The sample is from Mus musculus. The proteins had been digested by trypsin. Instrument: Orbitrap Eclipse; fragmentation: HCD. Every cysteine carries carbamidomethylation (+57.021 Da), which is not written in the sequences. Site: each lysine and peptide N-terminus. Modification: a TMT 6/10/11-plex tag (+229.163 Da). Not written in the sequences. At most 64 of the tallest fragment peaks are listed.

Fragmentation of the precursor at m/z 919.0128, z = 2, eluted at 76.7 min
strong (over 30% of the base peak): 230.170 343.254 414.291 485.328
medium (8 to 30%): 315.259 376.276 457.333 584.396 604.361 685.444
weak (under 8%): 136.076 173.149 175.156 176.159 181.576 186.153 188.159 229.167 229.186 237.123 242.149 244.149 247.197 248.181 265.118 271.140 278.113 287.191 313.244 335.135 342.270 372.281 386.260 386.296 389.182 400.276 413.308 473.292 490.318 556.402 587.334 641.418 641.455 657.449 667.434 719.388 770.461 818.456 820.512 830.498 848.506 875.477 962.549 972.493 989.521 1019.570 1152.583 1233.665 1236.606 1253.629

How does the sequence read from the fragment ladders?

Converting the precursor at m/z 919.0128 (2+) to neutral mass gives 1836.011 Da.

Starting from water plus a proton (19.018), the y series reads from the C-terminus:
y1 376.276: +357.258 = K(+229.16)
y2 490.318: +114.042 = N
y3 604.361: +114.043 = N
y4 719.388: +115.027 = D
y5 818.456: +99.068 = V
y6 875.477: +57.021 = G
y7 989.521: +114.044 = N
y8 1152.583: +163.062 = Y
y9 1253.629: +101.046 = T
Difference between MH+ and the last y ion: 583.39 = an unassigned stretch

Beginning at a proton (1.007), read the b ions from the N-terminus:
b1 343.254: +342.247 = L/I with the terminal +229.16
b2 414.291: +71.037 = A
b3 485.328: +71.037 = A
b4 584.396: +99.068 = V
b5 685.444: +101.048 = T
b6 848.506: +163.062 = Y
b7 962.549: +114.043 = N
b8 1019.570: +57.021 = G
b10 1233.665: +214.095 = possibly D + V
MH+ less water exceeds the last b ion by 585.34, corresponding to an unassigned stretch

The matched peptide is LAAVTYNGVDNNK, calculated mass 1836.015 Da. The mass differences alone cannot distinguish L from I.

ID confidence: 0.99
Peaks accounted for: 230.170 intact tag, 485.328 b3, 414.291 b2, 343.254 b1, 315.259 a1, 584.396 b4, 604.361 y3, 376.276 y1, 685.444 b5, 457.333 a3, 386.296 a2, 490.318 y2, 556.402 a4, 719.388 y4, 667.434 b5-H2O, 875.477 y6, 989.521 y7, 237.123 int(TY-CO), 136.076 imm. Y, 587.334 y3-NH3, 962.549 b7, 1019.570 b8, 972.493 y7-NH3, 473.292 y2-NH3, 1253.629 y9, 848.506 b6, 1152.583 y8, 657.449 a5, 818.456 y5, 820.512 a6, 830.498 b6-H2O, 335.135 int(YNG), 1233.665 b10, 278.113 int(YN), 265.118 int(TY), 1236.606 y9-NH3, 271.140 int(NGV), 242.149 int(AAV)